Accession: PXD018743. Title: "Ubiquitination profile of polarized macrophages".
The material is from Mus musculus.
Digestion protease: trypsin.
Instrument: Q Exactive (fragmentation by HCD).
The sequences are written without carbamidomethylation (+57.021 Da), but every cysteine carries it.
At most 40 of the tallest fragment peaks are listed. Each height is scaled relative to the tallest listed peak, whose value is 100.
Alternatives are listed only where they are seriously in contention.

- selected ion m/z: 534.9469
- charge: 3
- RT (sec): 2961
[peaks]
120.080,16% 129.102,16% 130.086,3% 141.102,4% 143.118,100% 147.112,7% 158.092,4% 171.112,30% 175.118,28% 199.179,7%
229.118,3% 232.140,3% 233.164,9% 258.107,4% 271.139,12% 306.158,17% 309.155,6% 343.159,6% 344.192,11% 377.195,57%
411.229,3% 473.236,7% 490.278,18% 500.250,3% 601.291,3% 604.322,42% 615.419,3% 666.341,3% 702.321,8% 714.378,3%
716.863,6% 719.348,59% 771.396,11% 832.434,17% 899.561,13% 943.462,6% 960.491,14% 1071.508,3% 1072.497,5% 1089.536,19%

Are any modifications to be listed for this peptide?
Yes, it carries a diglycine remnant of ubiquitin on K4.

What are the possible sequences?
GLTK[GG]EQIDNLAMR
Conf.: 99%

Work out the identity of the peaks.
y1: 175.12
y2: 306.16
y3: 377.20
y4: 490.28
y5: 604.32
y6: 719.35
y7: 832.43
y8: 960.49
y9: 1089.54
y10²⁺: 666.34
y11²⁺: 716.86
b2: 171.11
b6: 771.40
y1-NH3: 158.09
y6-NH3: 702.32
y8-NH3: 943.46
y9-NH3: 1072.50
a2: 143.12
ID internal: 229.12
EQ internal: 258.11
IDN internal: 343.16
TK[GG] internal: 344.19
TK[GG]E internal: 473.24
TK[GG]EQ internal: 601.29